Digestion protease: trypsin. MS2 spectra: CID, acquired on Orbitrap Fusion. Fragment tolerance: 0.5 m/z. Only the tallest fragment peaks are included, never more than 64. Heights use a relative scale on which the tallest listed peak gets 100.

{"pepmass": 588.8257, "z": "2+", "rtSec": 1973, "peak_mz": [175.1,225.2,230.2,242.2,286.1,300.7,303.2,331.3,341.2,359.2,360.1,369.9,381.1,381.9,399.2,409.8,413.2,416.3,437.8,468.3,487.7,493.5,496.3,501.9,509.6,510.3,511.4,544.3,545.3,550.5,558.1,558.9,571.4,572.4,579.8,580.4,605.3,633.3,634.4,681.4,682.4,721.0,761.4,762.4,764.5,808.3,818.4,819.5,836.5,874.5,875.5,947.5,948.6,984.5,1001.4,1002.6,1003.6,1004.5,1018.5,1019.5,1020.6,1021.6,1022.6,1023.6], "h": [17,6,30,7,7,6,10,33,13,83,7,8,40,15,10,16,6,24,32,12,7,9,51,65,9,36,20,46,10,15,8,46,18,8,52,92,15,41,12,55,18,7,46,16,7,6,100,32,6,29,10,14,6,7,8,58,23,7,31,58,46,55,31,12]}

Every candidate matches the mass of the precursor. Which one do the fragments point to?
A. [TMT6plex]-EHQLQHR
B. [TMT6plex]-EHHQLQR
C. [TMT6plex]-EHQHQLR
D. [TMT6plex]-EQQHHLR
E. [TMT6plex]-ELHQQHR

B, namely [TMT6plex]-EHHQLQR. Count the b and y ions that match: 9 for A, 17 for B, 12 for C, 7 for D and 6 for E.

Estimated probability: 0.99
Marked peaks: y1 = 175.1, y2-NH3 = 286.1, y2 = 303.2, a1 = 331.3, y5++ = 341.2, b1 = 359.2, b1 isotope = 360.1, y3-NH3 = 399.2, y6++ = 409.8, y3 = 416.3, b5++ = 437.8, a2 = 468.3, b2 = 496.3, b6++ = 501.9, y4 = 544.3, y4 isotope = 545.3, prec-H2O++ = 579.8, a3 = 605.3, b3 = 633.3, b3 isotope = 634.4, y5 = 681.4, y5 isotope = 682.4, b4 = 761.4, b4 isotope = 762.4, y6 = 818.4, y6 isotope = 819.5, b5 = 874.5, b5 isotope = 875.5, b6-H2O = 984.5, b6 = 1002.6, b6 isotope = 1003.6